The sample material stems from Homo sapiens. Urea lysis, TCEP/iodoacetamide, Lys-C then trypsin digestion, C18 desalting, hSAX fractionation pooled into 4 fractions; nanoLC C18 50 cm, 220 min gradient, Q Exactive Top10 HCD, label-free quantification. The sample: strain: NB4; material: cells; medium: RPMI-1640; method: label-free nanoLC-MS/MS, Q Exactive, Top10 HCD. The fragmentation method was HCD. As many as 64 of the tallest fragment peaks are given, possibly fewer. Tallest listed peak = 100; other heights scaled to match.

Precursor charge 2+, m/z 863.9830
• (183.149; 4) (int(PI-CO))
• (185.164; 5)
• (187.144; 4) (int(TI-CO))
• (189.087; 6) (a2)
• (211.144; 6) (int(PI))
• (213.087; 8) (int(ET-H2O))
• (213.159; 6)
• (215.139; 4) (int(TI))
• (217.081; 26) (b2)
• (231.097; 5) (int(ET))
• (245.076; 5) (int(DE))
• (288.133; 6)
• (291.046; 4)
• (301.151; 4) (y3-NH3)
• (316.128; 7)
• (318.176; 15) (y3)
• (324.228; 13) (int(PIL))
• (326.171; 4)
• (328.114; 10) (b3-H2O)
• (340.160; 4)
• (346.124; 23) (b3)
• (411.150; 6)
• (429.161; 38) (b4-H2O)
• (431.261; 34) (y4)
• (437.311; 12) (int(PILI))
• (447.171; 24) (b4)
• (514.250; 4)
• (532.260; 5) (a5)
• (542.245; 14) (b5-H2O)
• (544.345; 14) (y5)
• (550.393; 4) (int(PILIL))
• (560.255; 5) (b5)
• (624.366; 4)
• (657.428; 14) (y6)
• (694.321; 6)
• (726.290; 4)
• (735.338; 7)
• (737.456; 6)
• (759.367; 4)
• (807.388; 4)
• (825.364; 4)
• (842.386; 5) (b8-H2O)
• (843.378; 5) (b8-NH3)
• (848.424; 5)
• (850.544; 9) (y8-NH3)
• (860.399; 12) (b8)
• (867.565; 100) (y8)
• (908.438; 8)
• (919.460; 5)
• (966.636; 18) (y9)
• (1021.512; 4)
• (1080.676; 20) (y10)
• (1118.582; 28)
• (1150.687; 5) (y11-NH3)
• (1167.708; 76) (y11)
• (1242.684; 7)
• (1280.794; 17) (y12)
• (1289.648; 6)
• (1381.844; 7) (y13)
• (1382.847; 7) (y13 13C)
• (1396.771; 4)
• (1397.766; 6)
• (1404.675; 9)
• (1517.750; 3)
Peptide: TDETISNVPILILGNK
Confidence: 99%
Elemental formula: C76H131N19O26; Explained intensity: 77%; Bond coverage: 11 of 15; From protein: Small COPII coat GTPase SAR1A (SAR1A, Q9NR31); Protein positions: 120-135; Taxon: Homo sapiens; Neutral mass: 1725.951 Da; Order not fixed by the main ion series: T1-D2, P9-I10, G14-K16